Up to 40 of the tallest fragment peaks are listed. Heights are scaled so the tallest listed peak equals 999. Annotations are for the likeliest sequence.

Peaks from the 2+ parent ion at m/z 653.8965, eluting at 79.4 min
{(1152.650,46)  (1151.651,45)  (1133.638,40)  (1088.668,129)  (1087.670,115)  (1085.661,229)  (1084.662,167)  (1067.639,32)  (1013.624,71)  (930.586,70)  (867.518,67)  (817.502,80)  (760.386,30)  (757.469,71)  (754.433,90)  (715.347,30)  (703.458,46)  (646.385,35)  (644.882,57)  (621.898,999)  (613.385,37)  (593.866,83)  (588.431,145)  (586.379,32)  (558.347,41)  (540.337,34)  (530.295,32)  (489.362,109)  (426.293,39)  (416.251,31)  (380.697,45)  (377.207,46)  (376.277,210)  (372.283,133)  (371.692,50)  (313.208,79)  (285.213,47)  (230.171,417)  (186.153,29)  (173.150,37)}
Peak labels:
y1: 376.277
y2: 489.362
y3: 588.431
y4: 703.458
y5: 817.502
y6: 930.586
b1: 377.207
b2-CH4SO: 426.293
b3-CH4SO: 540.337
b5-CH4SO: 754.433
b6-CH4SO: 867.518
precursor-CH4SO²⁺: 621.898
intact tag: 230.171
Sequences that fit:
#1 (+229.16)-M(+15.99)INDVLK(+229.16) (confident)
Molecular formula: C52[13C]8H105N11[15N]2O16S
Mass error: +4.0 ppm
Cleavages seen: 6 of 6
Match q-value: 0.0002
Protein: Ribosome-recycling factor (frr, B8FRG2)
Residues: 1-7
Protein's organism: Desulfitobacterium hafniense
Observed mass: 1305.778 Da
Stretches of unproven order: none

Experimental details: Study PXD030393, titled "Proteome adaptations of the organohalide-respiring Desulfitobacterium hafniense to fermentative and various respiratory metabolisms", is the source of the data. Species sampled: Desulfitobacterium hafniense DCB-2. Experimental condition: strain: DCB-2; material: cells; extract: OFF-Gel peptide fraction; fraction: 02. The proteins had been digested by trypsin. The peptide ions were fragmented by HCD; the mass spectrometer was Orbitrap Fusion Lumos.